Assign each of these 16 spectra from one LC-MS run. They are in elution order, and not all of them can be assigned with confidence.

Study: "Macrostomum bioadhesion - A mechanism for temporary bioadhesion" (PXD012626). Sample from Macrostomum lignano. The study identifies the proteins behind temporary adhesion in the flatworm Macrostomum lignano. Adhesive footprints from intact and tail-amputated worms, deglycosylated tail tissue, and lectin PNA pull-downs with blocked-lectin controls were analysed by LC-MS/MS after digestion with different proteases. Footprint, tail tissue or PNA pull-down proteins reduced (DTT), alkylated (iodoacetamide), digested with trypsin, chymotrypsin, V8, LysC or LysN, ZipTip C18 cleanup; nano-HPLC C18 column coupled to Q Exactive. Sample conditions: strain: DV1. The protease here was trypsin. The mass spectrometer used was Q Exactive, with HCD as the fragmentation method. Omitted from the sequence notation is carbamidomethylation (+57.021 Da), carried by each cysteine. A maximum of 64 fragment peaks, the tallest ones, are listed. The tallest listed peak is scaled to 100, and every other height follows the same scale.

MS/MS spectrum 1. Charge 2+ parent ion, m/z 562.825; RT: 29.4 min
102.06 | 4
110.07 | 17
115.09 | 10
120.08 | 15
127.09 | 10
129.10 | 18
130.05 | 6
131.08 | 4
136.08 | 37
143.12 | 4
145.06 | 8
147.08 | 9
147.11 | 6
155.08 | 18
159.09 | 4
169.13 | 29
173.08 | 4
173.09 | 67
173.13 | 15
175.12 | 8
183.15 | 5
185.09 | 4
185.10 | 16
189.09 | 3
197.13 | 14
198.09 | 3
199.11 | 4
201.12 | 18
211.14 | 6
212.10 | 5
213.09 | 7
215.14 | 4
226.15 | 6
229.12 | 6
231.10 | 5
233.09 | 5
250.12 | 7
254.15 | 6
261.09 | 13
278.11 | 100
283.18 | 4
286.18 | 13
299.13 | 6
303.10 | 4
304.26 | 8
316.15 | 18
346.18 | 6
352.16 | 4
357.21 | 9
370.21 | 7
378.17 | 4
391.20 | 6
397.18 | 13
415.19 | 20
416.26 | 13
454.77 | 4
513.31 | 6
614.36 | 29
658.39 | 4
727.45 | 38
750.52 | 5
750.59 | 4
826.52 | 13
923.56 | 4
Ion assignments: 147.08 is y1 +Q, 357.21 is y3 +PL, 513.31 is y4 +R, 614.36 is y5 +T, 727.45 is y6 +L, 826.52 is y7 +V, 923.56 is y8 +P, 145.06 is b2 +SG, 299.13 is b4 +GP, 130.05 is y1-NH3
Best hit: SGGPVLTRPLQ - 99%
Residues the ladder does not order: S1-G2, P9-L10

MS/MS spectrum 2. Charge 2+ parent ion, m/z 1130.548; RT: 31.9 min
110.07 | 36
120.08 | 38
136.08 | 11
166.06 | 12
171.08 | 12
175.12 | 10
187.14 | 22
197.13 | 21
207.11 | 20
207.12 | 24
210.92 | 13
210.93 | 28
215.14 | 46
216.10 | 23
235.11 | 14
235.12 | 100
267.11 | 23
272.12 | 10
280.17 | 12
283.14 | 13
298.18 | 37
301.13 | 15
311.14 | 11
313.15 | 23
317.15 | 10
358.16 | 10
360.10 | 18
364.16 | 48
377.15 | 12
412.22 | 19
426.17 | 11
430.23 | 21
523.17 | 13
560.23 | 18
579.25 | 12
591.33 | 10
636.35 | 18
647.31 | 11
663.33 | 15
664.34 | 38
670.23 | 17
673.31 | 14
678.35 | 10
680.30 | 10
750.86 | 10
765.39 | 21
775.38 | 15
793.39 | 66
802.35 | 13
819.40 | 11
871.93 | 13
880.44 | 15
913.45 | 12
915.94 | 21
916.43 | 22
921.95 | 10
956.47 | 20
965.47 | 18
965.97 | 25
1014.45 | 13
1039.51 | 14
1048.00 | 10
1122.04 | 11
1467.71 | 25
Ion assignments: 313.15 is y2 +FF, 1014.45 is y9, 1467.71 is y13, 915.94 is y16++ +PHE, 215.14 is b2 +IT, 430.23 is b4 +TN, 664.34 is b6 +PH, 793.39 is b7 +E, 880.44 is b16++, 1048.00 is b19++ +TSF, 197.13 is b2-H2O, 298.18 is b3-H2O, 412.22 is b4-H2O, 647.31 is b6-NH3, 775.38 is b7-H2O, 871.93 is b16-NH3++, 921.95 is b17-H2O++, 965.47 is b18-H2O++, 965.97 is b18-NH3++, 187.14 is a2, 636.35 is a6, 765.39 is a7, 1122.04 is precursor-NH3++, 207.11 is int SF-CO, 207.12 is int PH-CO, 216.10 is int TN, 235.11 is int SF, 235.12 is int PH, 267.11 is int HE, 317.15 is int TTN, 364.16 is int PHE, 591.33 is int PLKDH, 678.35 is int PLKDHS, 110.07 is imm H, 120.08 is imm F
Best hit: ITTNPHEPLKDHSTTSTSFF - 90%
Residues the ladder does not order: I1-T2, T3-N4, P5-H6, P8-D11, H12-S16, T17-S18

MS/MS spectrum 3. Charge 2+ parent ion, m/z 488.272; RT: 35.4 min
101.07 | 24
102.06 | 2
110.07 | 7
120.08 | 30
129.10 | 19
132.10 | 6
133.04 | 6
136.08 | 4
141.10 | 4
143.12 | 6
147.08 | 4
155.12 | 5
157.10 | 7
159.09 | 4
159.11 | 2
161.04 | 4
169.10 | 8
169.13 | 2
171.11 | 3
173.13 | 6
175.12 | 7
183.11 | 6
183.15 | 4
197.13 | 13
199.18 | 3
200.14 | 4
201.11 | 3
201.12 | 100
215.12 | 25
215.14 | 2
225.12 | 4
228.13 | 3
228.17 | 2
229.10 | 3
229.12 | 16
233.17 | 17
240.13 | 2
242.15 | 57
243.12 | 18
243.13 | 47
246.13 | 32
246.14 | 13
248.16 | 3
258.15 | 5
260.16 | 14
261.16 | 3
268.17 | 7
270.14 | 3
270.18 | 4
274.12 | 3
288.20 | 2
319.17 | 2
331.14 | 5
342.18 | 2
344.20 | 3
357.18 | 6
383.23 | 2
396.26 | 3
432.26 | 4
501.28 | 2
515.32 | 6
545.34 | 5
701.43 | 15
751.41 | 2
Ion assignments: 175.12 is y1 +R, 319.17 is y3 +GS, 432.26 is y4 +L, 545.34 is y5 +L, 701.43 is y7 +GV, 274.12 is b2 +CI, 331.14 is b3 +G, 133.04 is a1, 246.13 is a2
Best hit: CIGVLLGSR selected as M+1 - 70% / something unlisted - 30%

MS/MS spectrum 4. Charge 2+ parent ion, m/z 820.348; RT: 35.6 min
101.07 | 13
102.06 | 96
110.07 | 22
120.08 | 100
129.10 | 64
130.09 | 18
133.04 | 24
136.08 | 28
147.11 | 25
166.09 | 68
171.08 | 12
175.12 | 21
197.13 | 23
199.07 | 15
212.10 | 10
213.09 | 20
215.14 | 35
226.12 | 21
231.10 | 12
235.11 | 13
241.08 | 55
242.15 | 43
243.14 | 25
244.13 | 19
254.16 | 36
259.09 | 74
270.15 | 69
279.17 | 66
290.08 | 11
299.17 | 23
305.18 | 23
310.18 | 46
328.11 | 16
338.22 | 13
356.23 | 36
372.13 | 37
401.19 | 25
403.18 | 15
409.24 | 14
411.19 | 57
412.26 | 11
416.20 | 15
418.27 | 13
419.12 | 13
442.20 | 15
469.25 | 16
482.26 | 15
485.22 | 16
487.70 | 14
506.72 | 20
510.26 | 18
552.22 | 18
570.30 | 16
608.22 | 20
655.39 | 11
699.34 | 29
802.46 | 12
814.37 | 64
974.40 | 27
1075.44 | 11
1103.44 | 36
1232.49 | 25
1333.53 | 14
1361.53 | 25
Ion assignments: 166.09 is y1 +F, 279.17 is y2 +L, 254.16 is b2 +RP, 469.25 is b4 +NT, 570.30 is b5 +T, 699.34 is b6 +E, 814.37 is b7 +D, 974.40 is b8 +C, 487.70 is b8++, 1103.44 is b9 +E, 552.22 is b9++, 1232.49 is b10 +E, 1361.53 is b11 +E, 1075.44 is a9, 1333.53 is a11, 419.12 is int CEE, 102.06 is imm E, 120.08 is imm F, 133.04 is imm C(cam)
Best hit: RPNTTEDCEEELF - 99%
Residues the ladder does not order: R1-P2, N3-T4

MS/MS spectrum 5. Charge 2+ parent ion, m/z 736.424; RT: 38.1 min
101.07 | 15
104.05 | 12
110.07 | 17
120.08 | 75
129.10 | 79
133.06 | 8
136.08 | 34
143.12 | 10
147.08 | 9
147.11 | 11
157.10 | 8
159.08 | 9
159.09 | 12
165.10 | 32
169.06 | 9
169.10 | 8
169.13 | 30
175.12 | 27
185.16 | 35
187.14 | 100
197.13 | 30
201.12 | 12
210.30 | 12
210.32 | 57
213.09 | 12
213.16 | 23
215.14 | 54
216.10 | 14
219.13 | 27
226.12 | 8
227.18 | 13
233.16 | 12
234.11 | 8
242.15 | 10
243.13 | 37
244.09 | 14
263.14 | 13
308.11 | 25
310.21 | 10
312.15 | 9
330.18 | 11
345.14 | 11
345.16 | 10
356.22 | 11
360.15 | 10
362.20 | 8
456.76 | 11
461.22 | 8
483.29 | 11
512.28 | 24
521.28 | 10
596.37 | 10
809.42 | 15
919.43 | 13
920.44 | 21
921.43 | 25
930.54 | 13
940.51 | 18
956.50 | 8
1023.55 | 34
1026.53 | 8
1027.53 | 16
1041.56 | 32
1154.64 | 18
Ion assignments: 219.13 is y2 +IS, 215.14 is b2 +TI, 940.51 is b9, 1041.56 is b10 +T, 521.28 is b10++, 1154.64 is b11 +I, 201.12 is y2-H2O, 197.13 is b2-H2O, 312.15 is b3-NH3, 1023.55 is b10-H2O, 512.28 is b10-H2O++, 187.14 is a2, 345.14 is int NTE
Best hit: TINTEKGPVTIVIS - 70% / something unlisted - 30%

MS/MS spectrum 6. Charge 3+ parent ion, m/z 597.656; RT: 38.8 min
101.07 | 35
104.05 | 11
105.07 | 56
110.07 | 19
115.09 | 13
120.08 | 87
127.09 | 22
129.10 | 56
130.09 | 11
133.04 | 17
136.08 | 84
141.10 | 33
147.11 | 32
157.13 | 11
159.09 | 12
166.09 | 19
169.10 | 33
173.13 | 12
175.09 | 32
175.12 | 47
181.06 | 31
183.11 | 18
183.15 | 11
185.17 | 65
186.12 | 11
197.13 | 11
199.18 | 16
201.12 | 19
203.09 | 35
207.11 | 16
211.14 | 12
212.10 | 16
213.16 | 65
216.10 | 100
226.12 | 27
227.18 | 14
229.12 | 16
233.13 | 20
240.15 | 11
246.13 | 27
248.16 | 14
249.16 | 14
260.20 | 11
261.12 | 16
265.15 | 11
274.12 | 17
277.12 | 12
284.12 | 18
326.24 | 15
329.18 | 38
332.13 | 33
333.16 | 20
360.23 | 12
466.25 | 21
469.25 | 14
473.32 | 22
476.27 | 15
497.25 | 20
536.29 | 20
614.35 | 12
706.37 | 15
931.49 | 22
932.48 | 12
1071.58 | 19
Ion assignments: 175.12 is y1 +R, 360.23 is y3 +GK, 473.32 is y4 +L, 1071.58 is y9, 536.29 is y9++, 169.10 is b2 +AP, 141.10 is a2, 101.07 is imm Q, 133.04 is imm C(cam), 136.08 is imm Y
Best hit: APYLCLPNCQVLGKR selected as M+2 - 35% / something unlisted - 65%

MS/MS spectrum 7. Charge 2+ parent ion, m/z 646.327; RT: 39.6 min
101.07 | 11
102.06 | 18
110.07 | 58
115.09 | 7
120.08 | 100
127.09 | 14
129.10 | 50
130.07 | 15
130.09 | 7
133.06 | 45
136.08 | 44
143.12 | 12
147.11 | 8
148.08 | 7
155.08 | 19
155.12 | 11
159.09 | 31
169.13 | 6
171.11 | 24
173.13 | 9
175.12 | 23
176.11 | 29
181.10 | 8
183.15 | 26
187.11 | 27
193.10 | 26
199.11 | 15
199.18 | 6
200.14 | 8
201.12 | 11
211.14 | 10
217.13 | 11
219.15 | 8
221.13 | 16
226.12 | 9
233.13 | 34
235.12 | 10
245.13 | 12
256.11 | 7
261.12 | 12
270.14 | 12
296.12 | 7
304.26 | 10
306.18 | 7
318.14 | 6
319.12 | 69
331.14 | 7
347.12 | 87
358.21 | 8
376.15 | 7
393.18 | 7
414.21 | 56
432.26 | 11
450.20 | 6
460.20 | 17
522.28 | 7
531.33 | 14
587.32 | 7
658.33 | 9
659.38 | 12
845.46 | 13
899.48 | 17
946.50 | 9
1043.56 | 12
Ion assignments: 133.06 is y1 +N, 296.12 is y2 +Y, 393.18 is y3 +P, 450.20 is y4 +G, 414.21 is b3 +IYH, 658.33 is b5 +PF, 899.48 is b8 +IAG, 376.15 is y3-NH3, 226.12 is int AGP, 318.14 is int GPY, 358.21 is int PFI, 110.07 is imm H, 120.08 is imm F, 136.08 is imm Y
Best hit: IYHPFIAGPYN - 99%
Residues the ladder does not order: I1-H3, P4-F5, I6-A7

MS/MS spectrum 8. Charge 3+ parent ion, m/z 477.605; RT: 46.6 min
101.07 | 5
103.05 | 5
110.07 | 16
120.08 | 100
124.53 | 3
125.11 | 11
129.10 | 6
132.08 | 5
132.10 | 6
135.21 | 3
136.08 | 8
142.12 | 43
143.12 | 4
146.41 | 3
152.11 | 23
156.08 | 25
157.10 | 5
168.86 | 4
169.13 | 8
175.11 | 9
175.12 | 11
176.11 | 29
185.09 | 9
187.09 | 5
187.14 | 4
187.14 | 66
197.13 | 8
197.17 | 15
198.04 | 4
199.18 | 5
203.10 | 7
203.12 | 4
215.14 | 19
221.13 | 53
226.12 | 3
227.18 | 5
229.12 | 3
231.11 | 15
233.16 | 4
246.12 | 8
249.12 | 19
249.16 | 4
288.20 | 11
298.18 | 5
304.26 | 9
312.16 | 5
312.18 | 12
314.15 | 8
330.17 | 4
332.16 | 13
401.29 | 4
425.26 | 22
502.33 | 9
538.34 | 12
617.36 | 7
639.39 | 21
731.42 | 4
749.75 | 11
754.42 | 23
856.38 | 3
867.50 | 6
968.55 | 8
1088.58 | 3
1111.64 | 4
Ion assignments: 156.08 is y1 +H, 312.18 is y2 +R, 425.26 is y3 +I, 538.34 is y4 +I, 639.39 is y5 +T, 754.42 is y6 +D, 867.50 is y7 +L, 968.55 is y8 +T, 215.14 is b2 +LT, 197.13 is b2-H2O, 187.14 is a2, 175.11 is int TT-CO, 185.09 is int TT-H2O, 199.18 is int II-CO, 203.10 is int TT, 221.13 is int TF-CO, 227.18 is int II, 229.12 is int LD, 231.11 is int TF-H2O, 249.12 is int TF, 312.16 is int TLD-H2O, 330.17 is int TLD, 110.07 is imm H, 120.08 is imm F
Best hit: LTFTTLDTIIRH - 99%
Residues the ladder does not order: L1-T2, F3-T4

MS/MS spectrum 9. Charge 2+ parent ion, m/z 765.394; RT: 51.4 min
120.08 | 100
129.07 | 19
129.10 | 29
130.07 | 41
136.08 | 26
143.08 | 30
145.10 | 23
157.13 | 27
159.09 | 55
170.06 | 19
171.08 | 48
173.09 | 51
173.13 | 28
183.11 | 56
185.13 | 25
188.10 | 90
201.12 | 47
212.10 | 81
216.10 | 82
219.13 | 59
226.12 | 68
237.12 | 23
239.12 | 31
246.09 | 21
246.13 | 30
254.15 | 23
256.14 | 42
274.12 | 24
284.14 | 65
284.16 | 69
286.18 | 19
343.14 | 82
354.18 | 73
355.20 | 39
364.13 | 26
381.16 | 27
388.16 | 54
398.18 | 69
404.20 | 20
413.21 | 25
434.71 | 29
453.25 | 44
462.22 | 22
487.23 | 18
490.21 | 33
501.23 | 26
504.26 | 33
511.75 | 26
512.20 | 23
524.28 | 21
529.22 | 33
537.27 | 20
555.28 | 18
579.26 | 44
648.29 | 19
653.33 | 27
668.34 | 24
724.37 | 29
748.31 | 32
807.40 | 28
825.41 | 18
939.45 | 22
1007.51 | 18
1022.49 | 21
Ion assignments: 219.13 is y2 +LS, 216.10 is b2 +NT, 668.34 is b6, 939.45 is b9 +AEA, 201.12 is y2-H2O, 1022.49 is b10-H2O, 188.10 is a2
Best hit: NTPQQVAEATVTALS - 80% / something unlisted - 20%

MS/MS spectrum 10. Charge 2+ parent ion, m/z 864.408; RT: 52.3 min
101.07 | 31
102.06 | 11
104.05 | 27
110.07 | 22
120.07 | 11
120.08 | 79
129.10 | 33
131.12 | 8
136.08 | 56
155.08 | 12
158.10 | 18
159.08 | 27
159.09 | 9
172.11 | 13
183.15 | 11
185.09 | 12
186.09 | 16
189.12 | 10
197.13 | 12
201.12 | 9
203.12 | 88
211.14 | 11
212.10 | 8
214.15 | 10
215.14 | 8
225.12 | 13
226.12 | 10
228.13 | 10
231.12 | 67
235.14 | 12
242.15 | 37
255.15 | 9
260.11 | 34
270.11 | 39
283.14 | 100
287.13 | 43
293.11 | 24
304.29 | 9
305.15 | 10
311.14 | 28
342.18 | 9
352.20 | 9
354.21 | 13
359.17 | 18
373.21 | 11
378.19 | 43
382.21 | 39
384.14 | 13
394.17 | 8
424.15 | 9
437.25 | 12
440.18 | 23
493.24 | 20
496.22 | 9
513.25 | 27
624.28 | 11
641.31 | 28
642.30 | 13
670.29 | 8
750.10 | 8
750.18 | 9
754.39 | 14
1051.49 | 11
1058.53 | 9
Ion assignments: 120.07 is y1 +T, 305.15 is y3 +QG, 1058.53 is y10, 231.12 is b2 +MV, 378.19 is b3 +F, 670.29 is b5 +YE, 1051.49 is b9, 102.06 is y1-H2O, 159.08 is y2-H2O, 287.13 is y3-H2O, 203.12 is a2, 642.30 is a5, 283.14 is int PGQ, 359.17 is int QVM, 382.21 is int PGQV, 440.18 is int FYE, 513.25 is int PGQVM, 641.31 is int PGQVMQ, 101.07 is imm Q, 104.05 is imm M, 120.08 is imm F, 136.08 is imm Y
Best hit: MVFYEPGQVMQLQGT - 60% / something unlisted - 40%

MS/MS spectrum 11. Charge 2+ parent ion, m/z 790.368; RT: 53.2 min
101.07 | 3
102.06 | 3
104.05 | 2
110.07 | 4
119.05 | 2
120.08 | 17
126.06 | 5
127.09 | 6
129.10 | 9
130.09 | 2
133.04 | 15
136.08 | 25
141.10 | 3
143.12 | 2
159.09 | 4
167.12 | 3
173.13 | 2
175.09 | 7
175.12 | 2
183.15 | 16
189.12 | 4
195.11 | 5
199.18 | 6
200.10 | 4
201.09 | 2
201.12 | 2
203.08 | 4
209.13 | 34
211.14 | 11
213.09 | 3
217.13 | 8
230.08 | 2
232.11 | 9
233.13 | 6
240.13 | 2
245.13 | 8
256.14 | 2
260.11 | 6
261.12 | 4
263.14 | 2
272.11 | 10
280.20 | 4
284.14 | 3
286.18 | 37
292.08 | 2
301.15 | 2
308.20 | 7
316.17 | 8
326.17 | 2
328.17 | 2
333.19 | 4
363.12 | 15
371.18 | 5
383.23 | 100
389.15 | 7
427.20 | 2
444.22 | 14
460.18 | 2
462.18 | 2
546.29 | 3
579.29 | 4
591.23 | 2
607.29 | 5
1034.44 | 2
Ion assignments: 189.12 is y2 +LG, 286.18 is y3 +P, 383.23 is y4 +P, 546.29 is y5 +Y, 203.08 is b2 +AM, 363.12 is b3 +C, 462.18 is b4 +V, 591.23 is b5 +E, 1034.44 is b9, 175.09 is a2, 167.12 is int PP-CO, 183.15 is int PL-CO, 195.11 is int PP, 200.10 is int AQ, 211.14 is int PL, 217.13 is int PF-CO, 232.11 is int CV-CO, 233.13 is int YP-CO, 245.13 is int PF, 260.11 is int CV, 261.12 is int YP, 292.08 is int MC, 308.20 is int PPL, 316.17 is int PFA, 326.17 is int VEP, 389.15 is int CVE, 444.22 is int PFAQ, 607.29 is int PFAQY, 101.07 is imm Q, 102.06 is imm E, 104.05 is imm M, 120.08 is imm F, 133.04 is imm C(cam), 136.08 is imm Y
Best hit: AMCVEPFAQYPPLG - 99%
Residues the ladder does not order: A1-M2, P6-Q9, L13-G14

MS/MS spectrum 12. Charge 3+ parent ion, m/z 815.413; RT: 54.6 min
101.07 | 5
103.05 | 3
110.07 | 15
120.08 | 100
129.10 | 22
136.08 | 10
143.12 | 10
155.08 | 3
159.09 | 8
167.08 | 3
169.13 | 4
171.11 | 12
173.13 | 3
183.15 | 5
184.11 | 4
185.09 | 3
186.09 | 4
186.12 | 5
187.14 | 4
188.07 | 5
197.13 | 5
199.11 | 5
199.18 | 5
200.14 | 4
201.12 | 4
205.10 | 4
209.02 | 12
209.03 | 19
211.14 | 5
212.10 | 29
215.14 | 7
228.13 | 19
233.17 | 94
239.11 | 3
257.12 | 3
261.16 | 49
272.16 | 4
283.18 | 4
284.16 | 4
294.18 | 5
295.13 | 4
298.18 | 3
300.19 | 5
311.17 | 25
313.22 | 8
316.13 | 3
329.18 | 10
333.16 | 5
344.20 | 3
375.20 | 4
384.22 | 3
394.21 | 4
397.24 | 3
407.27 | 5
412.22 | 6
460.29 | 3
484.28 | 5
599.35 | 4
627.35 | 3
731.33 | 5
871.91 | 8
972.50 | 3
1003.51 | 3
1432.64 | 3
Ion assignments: 205.10 is y1 +W, 333.16 is y2 +Q, 731.33 is y6, 972.50 is y8 +LK, 1432.64 is y12, 871.91 is y15++ +PNV, 261.16 is b2 +LF, 316.13 is y2-NH3, 233.17 is a2, 143.12 is int IG-CO, 171.11 is int IG, 173.13 is int VT-CO, 184.11 is int PN-CO, 186.09 is int GQ, 186.12 is int KG, 187.14 is int LT-CO, 197.13 is int LT-H2O, 199.11 is int TP, 201.12 is int VT, 212.10 is int PN, 215.14 is int LT, 228.13 is int IGG, 272.16 is int GLT, 311.17 is int PNV, 329.18 is int GGLT, 375.20 is int FIGG, 412.22 is int TPNV, 101.07 is imm Q, 110.07 is imm H, 120.08 is imm F, 159.09 is imm W
Best hit: LFIGGLTPNVTEDDLKGHFGQW - 90%
Residues the ladder does not order: L1-F2, I3-T7, P8-V10, T11-D14, L15-K16, G17-G20

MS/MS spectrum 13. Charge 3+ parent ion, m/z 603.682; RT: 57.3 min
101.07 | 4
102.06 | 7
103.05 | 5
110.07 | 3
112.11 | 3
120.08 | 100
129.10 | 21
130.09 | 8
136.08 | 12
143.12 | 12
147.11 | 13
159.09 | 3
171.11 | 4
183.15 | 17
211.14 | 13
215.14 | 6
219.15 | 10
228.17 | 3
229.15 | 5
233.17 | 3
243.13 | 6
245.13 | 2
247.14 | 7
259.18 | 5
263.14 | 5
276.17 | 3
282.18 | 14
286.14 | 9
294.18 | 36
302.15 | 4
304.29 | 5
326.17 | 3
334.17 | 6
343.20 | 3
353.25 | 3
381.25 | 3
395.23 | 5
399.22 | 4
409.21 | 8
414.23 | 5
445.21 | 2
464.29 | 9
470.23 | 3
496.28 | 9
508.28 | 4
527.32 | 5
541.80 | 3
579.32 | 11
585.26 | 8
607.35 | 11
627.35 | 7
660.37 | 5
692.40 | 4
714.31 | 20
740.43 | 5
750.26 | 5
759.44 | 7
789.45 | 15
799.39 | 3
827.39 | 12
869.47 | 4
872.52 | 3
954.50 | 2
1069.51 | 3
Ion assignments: 147.11 is y1 +K, 294.18 is y2 +F, 409.21 is y3 +D, 508.28 is y4 +V, 579.32 is y5 +A, 692.40 is y6 +L, 789.45 is y7 +P, 395.23 is y7++, 247.14 is b2 +FV, 660.37 is b6, 759.44 is b7 +V, 872.52 is b8 +L, 129.10 is y1-H2O, 130.09 is y1-NH3, 276.17 is y2-H2O, 219.15 is a2, 143.12 is int AV-CO, 171.11 is int AV, 183.15 is int PL-CO, 211.14 is int PL, 228.17 is int VK, 245.13 is int FP, 282.18 is int PLA, 286.14 is int DAV, 343.20 is int VKD, 381.25 is int PLAV, 399.22 is int DAVL, 414.23 is int VKDA, 496.28 is int PLAVD, 120.08 is imm F
Best hit: FVVKDAVLFPLAVDFK selected as M+1 - 99%
Residues the ladder does not order: F1-V2, V3-A6

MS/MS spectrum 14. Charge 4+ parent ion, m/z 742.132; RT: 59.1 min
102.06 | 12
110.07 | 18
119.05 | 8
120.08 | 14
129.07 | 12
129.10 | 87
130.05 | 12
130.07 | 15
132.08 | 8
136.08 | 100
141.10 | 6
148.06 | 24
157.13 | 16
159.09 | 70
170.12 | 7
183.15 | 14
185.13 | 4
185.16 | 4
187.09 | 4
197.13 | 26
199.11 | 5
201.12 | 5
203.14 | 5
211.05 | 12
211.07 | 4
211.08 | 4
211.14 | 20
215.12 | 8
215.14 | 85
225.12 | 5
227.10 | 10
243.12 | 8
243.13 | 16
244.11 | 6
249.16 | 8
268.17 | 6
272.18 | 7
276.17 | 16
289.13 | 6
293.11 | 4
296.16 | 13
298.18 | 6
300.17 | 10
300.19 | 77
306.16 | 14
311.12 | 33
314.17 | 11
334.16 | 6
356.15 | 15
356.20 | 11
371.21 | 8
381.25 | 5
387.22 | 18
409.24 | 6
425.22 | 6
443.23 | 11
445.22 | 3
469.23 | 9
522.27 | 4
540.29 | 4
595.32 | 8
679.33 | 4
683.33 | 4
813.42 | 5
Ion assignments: 148.06 is y1 +E, 311.12 is y2 +Y, 243.13 is b2 +EI, 314.17 is b3 +A, 130.05 is y1-H2O, 293.11 is y2-H2O, 225.12 is b2-H2O, 296.16 is b3-H2O, 409.24 is b4-H2O, 595.32 is b5-H2O, 102.06 is a1, 215.14 is a2, 157.13 is int IA-CO, 185.13 is int IA, 199.11 is int PE-CO, 227.10 is int PE, 244.11 is int GW, 272.18 is int LW-CO, 276.17 is int FK, 300.17 is int LW, 306.16 is int WF-CO, 334.16 is int WF, 356.15 is int PEE, 371.21 is int ALW, 469.23 is int PEEL, 110.07 is imm H, 120.08 is imm F, 136.08 is imm Y, 159.09 is imm W
Best hit: EIALWFKPEELVDYKLANHGWIYE selected as M+2 - 60% / something unlisted - 40%

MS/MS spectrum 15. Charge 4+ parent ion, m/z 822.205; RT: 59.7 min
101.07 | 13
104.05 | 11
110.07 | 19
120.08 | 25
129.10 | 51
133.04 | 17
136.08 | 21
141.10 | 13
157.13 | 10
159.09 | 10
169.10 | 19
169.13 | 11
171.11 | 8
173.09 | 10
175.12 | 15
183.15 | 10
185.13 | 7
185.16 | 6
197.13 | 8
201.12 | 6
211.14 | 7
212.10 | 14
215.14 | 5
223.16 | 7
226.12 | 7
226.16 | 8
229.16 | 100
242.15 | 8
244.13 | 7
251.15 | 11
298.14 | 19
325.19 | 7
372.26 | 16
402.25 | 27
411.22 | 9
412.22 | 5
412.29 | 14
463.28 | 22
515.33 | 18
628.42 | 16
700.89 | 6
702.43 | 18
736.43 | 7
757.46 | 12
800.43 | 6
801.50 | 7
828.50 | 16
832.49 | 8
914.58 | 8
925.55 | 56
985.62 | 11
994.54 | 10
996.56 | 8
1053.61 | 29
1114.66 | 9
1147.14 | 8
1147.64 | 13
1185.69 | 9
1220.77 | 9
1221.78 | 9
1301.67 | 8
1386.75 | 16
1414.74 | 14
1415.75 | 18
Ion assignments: 175.12 is y1 +R, 402.25 is y4 +GAV, 515.33 is y5 +L, 628.42 is y6 +L, 757.46 is y7 +E, 828.50 is y8 +A, 925.55 is y9 +P, 463.28 is y9++, 1053.61 is y11 +GA, 1147.14 is y22++, 185.13 is b2 +AL, 412.29 is b4 +KV, 832.49 is b8, 994.54 is b18++, 996.56 is y19-H2O++, 157.13 is a2, 226.12 is int GAP, 242.15 is int IGA, 298.14 is int PAE, 411.22 is int PAEL, 101.07 is imm Q, 104.05 is imm M, 133.04 is imm C(cam), 136.08 is imm Y, 1147.64 is y22++ isotope
Best hit: ALKVYSVACPVSTDRVIQMIGAPAELLGAVR selected as M+1 - 90%
Residues the ladder does not order: A1-L2, K3-V4, Y5-A8, P10-Q18, M19-I20, G21-A22, G28-V30

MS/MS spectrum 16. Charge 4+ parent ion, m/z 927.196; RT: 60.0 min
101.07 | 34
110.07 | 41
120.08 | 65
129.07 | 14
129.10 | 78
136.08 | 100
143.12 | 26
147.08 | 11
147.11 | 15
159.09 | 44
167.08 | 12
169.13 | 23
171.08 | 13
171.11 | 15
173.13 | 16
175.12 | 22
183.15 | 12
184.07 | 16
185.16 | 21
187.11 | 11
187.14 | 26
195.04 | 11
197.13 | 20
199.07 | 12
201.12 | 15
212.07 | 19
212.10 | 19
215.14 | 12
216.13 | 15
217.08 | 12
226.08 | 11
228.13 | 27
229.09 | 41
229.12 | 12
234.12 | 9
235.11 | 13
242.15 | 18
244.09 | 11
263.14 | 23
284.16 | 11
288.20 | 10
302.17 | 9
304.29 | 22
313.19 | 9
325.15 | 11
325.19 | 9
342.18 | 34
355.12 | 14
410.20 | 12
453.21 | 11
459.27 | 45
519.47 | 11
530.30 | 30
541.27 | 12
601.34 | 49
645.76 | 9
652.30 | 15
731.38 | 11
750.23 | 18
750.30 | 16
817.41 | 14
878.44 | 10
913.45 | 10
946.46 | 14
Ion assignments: 175.12 is y1 +R, 288.20 is y2 +L, 459.27 is y4 +GN, 530.30 is y5 +A, 601.34 is y6 +A, 817.41 is y8 +SE, 946.46 is y9 +E, 229.09 is b2 +NN, 342.18 is b3 +L, 541.27 is b5 +QA, 913.45 is b8 +QLM, 212.07 is b2-NH3, 325.15 is b3-NH3, 453.21 is b4-NH3, 652.30 is b6-NH3, 313.19 is int LQA, 101.07 is imm Q, 136.08 is imm Y
Best hit: NNLQAQLMTLQQDYYAVQSKYEEESEAAGNLR selected as M+1 - 90%
Residues the ladder does not order: Q4-A5, Q6-M8, T9-E23, S25-E26, G29-N30